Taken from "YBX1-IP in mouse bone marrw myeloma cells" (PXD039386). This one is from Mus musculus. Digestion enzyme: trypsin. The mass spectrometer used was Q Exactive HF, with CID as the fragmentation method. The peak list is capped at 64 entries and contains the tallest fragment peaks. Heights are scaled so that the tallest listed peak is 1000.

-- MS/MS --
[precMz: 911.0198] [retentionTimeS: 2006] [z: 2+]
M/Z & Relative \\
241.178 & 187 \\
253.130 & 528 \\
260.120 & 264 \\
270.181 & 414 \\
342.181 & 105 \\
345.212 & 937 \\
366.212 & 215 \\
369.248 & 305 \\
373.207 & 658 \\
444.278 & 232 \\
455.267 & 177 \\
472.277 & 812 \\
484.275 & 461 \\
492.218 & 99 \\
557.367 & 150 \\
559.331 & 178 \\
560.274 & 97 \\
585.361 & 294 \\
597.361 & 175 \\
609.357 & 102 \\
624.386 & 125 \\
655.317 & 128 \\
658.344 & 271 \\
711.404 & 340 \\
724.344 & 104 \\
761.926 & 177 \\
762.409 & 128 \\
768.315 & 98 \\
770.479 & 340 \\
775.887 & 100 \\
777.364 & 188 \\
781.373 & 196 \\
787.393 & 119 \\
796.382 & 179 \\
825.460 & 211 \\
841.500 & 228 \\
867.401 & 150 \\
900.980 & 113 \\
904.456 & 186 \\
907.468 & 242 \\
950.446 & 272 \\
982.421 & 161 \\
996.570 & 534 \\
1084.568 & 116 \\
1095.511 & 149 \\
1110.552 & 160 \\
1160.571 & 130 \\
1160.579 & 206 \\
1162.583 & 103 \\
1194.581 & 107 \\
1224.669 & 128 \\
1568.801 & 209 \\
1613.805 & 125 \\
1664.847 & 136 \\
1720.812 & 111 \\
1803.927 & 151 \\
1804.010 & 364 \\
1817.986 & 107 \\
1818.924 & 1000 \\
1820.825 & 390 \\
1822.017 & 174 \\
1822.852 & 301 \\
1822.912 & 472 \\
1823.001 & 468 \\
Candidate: [Carbamidomethyl]-VLVDINNPEPLIQTAK (0.40)
Precursor neutral mass: 1820.025 Da
Fragment matches:
| m/z | ion |
|---|---|
| 996.570 | y9 |
| 484.275 | b4 |
| 270.181 | b2 |
| 770.479 | y7 |
| 711.404 | b6 |
| 369.248 | b3 |
| 825.460 | b7 |
| 597.361 | b5 |
| 1224.669 | y11 |